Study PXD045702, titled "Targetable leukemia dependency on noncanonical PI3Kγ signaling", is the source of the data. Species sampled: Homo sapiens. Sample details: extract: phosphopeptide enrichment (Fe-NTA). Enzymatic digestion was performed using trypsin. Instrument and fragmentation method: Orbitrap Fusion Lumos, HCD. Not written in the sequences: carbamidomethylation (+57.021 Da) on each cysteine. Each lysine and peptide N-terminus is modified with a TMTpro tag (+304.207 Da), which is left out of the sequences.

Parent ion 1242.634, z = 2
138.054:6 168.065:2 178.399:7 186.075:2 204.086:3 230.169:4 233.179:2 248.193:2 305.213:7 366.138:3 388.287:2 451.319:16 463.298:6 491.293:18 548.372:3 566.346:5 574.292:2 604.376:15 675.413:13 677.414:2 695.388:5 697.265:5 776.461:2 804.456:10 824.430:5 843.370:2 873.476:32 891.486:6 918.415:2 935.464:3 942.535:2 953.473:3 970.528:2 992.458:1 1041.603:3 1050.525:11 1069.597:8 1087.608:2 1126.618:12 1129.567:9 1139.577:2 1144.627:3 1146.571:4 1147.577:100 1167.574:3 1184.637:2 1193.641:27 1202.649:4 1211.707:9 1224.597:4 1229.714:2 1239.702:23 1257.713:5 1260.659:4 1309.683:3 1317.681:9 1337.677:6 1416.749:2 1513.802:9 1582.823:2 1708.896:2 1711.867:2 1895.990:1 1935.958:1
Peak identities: 451.32 y1 +K, 566.35 y2 +D, 695.39 y3 +E, 824.43 y4 +E, 953.47 y5 +E, 1050.53 y6 +P, 1147.58 y7 +P, 1260.66 y8 +L, 1317.68 y9 +G, 1416.75 y10 +V, 1513.80 y11 +P, 491.29 b1 +W, 604.38 b2 +L, 675.41 b3 +A, 804.46 b4 +E, 1167.57 b7 +S[Phospho]PV, 1224.60 b8 +G, 1337.68 b9 +L, 935.46 y5-H2O, 1129.57 y7-H2O, 1582.82 y12-H3PO4, 1711.87 y13-H3PO4, 1895.99 y15-H3PO4, 873.48 b5-H3PO4, 970.53 b6-H3PO4, 1069.60 b7-H3PO4, 1126.62 b8-H3PO4, 1239.70 b9-H3PO4, 1935.96 b15-H3PO4, 463.30 a1, 776.46 a4, 1139.58 a7, 1309.68 a9, 1193.64 precursor-H3PO4^2+, 697.27 int. PPEEED, 305.21 tag ion
Candidate: WLAES[Phospho]PVGLPPEEEDK (confidence 99%)
Mods: phosphorylation on S5 | Chemical formula: C97[13C]14H173N20[15N]4O37P | Monoisotopic mass: 2483.2482 Da | Matched intensity: 82% | Protein's organism: Homo sapiens | Observed mass: 2483.253 Da | Order not shown by the fragments: none